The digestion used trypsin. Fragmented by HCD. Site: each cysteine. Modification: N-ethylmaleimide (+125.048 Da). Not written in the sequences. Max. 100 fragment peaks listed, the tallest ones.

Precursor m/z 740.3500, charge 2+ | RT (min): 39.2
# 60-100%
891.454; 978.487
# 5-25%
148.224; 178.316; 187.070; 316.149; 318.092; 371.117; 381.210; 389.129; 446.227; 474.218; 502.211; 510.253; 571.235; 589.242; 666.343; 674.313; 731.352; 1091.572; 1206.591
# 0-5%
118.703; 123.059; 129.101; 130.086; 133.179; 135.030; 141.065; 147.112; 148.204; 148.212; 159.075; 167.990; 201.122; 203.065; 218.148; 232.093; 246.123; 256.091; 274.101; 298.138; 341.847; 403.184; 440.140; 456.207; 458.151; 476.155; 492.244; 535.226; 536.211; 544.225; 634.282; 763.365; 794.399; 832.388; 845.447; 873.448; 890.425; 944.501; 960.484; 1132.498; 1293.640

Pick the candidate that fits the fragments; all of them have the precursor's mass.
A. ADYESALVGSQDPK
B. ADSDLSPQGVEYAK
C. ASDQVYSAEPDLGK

Option: B; peptide: ADSDLSPQGVEYAK. b and y ions matched: 3 for A, 16 for B and 4 for C.

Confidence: 0.99
Peak assignments: y(1)-H2O at 129.101, y(1)-NH3 at 130.086, y(1) at 147.112, a(2) at 159.075, b(2) at 187.070, y(2)-NH3 at 201.122, int. DS at 203.065, y(2) at 218.148, b(3)-H2O at 256.091, b(3) at 274.101, int. SDL-H2O at 298.138, int. SDL at 316.149, int. DSD at 318.092, b(4)-H2O at 371.117, y(3) at 381.210, b(4) at 389.129, y(8)++ at 446.227, a(5) at 474.218, y(4)-H2O at 492.244, b(5) at 502.211, y(4) at 510.253, b(6)-H2O at 571.235, b(6) at 589.242, y(6) at 666.343, int. PQGVEY at 674.313, y(7) at 794.399, y(8)-H2O at 873.448, y(8) at 891.454, y(9) at 978.487, y(10) at 1091.572, y(11) at 1206.591